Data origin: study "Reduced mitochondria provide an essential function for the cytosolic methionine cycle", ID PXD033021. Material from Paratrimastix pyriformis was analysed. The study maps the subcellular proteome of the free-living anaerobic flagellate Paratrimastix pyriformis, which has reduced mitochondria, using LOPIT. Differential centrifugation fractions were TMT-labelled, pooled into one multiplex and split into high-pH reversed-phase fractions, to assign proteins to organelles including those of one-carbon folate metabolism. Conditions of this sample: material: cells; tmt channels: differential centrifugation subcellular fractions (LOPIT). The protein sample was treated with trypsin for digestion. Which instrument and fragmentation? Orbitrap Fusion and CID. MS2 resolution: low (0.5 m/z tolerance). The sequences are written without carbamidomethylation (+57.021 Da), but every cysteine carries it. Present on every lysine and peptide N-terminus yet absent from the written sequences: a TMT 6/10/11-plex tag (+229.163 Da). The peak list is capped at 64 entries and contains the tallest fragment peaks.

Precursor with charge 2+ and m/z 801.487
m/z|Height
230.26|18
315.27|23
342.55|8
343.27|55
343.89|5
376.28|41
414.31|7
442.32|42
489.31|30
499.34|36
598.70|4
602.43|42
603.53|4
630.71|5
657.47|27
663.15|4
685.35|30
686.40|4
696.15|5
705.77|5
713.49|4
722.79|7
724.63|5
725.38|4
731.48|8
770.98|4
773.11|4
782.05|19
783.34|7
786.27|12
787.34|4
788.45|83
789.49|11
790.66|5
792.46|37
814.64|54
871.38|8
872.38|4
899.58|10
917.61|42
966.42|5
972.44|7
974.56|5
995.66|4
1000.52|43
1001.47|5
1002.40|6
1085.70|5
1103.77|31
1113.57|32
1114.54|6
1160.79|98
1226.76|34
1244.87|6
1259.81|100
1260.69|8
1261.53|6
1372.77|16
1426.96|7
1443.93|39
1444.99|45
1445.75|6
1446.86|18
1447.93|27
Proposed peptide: IVGWEGEILK (0.99)
Intensity explained: 75%; Bond coverage: 9 of 9; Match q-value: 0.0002; Protein match: NAD-dependent protein deacetylase Sirt2 (PAPYR_2119, A0ABQ8UQV6); Protein positions: 295-304; Protein's organism: Paratrimastix pyriformis; Precursor neutral mass: 1600.959 Da
Fragment ions: 376.28 = y1+ | 489.31 = y2+ | 602.43 = y3+ | 731.48 = y4+ | 788.45 = y5+ | 917.61 = y6+ | 1103.77 = y7+ | 1160.79 = y8+ | 1259.81 = y9+ | 343.27 = b1+ | 442.32 = b2+ | 499.34 = b3+ | 685.35 = b4+ | 814.64 = b5+ | 871.38 = b6+ | 1000.52 = b7+ | 1113.57 = b8+ | 1226.76 = b9+ | 713.49 = y4-H2O+ | 899.58 = y6-H2O+ | 315.27 = a1+ | 414.31 = a2+ | 657.47 = a4+ | 972.44 = a7+ | 792.46 = precursor-H2O++ | 603.53 = y3+ M+1 | 686.40 = b4+ M+1 | 789.49 = y5+ M+1 | 872.38 = b6+ M+1 | 1001.47 = b7+ M+1 | 1114.54 = b8+ M+1 | 1260.69 = y9+ M+1